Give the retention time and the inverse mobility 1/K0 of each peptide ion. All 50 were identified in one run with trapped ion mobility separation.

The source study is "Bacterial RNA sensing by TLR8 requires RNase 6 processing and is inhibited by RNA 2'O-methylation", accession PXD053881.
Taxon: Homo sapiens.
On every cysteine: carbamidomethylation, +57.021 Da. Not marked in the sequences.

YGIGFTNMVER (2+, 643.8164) RT 61.7 min; 1/K0 = 0.946
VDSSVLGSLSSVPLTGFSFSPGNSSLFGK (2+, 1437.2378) RT 92.7 min; 1/K0 = 1.395
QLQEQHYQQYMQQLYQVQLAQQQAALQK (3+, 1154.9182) RT 76.1 min; 1/K0 = 1.073
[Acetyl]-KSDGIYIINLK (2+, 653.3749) RT 61.9 min; 1/K0 = 0.965
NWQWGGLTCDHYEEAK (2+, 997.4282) RT 57.3 min; 1/K0 = 1.173
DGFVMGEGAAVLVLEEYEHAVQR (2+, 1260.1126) RT 92.1 min; 1/K0 = 1.513
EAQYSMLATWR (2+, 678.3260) RT 62.7 min; 1/K0 = 0.957
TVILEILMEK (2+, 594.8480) RT 83.6 min; 1/K0 = 0.902
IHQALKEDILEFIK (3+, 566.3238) RT 68.5 min; 1/K0 = 0.832
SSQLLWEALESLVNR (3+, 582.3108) RT 94.4 min; 1/K0 = 0.853
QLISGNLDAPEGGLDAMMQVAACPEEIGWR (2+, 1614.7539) RT 91.0 min; 1/K0 = 1.481
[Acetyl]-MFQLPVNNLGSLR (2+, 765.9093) RT 90.8 min; 1/K0 = 1.029
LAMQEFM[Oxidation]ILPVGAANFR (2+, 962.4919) RT 85.9 min; 1/K0 = 1.135
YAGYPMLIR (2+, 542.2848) RT 55.8 min; 1/K0 = 0.885
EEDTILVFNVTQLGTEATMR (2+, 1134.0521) RT 87.7 min; 1/K0 = 1.242
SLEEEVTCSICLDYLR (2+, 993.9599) RT 82.9 min; 1/K0 = 1.167
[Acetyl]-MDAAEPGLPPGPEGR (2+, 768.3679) RT 62.2 min; 1/K0 = 0.999
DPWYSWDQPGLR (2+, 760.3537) RT 73.9 min; 1/K0 = 0.987
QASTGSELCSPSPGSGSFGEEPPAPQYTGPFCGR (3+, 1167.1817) RT 69.5 min; 1/K0 = 1.070
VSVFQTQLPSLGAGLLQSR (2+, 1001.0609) RT 86.0 min; 1/K0 = 1.196
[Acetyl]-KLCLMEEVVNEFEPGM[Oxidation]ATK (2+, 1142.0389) RT 68.6 min; 1/K0 = 1.221
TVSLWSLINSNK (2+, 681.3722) RT 82.2 min; 1/K0 = 0.956
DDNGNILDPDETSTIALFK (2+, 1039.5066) RT 85.0 min; 1/K0 = 1.167
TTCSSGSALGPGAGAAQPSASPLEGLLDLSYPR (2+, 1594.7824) RT 88.5 min; 1/K0 = 1.461
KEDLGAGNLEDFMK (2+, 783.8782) RT 60.7 min; 1/K0 = 1.021
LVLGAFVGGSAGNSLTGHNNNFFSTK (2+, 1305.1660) RT 77.3 min; 1/K0 = 1.491
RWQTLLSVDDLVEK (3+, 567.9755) RT 73.7 min; 1/K0 = 0.781
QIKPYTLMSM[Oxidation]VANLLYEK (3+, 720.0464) RT 87.8 min; 1/K0 = 0.886
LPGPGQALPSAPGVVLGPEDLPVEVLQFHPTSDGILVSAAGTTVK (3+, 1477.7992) RT 91.8 min; 1/K0 = 1.292
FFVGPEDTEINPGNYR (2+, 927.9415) RT 68.7 min; 1/K0 = 1.106
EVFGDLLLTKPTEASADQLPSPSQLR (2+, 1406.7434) RT 81.0 min; 1/K0 = 1.469
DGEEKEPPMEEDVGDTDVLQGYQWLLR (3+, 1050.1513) RT 87.3 min; 1/K0 = 1.008
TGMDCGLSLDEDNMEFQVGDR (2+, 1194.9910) RT 74.0 min; 1/K0 = 1.258
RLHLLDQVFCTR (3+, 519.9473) RT 61.1 min; 1/K0 = 0.791
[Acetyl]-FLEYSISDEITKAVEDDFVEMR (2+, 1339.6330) RT 95.5 min; 1/K0 = 1.339
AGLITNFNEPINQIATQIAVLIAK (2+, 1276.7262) RT 95.3 min; 1/K0 = 1.439
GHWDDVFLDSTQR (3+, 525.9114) RT 58.5 min; 1/K0 = 0.735
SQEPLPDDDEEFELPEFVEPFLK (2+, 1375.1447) RT 92.9 min; 1/K0 = 1.339
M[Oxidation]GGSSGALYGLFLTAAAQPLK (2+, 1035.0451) RT 87.7 min; 1/K0 = 1.197
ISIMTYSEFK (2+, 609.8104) RT 63.6 min; 1/K0 = 0.904
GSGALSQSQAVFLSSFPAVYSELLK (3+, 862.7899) RT 92.9 min; 1/K0 = 1.119
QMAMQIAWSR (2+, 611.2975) RT 56.5 min; 1/K0 = 0.902
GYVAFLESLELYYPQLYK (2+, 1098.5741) RT 93.6 min; 1/K0 = 1.228
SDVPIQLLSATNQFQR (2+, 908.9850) RT 76.8 min; 1/K0 = 1.110
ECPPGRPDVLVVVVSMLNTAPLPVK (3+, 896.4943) RT 95.0 min; 1/K0 = 0.979
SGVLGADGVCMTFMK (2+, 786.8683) RT 73.0 min; 1/K0 = 1.035
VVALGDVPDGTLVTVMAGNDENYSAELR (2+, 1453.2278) RT 86.0 min; 1/K0 = 1.415
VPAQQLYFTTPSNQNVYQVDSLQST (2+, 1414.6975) RT 79.5 min; 1/K0 = 1.370
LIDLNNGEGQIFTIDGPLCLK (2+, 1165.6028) RT 87.5 min; 1/K0 = 1.259
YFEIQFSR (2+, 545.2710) RT 61.0 min; 1/K0 = 0.874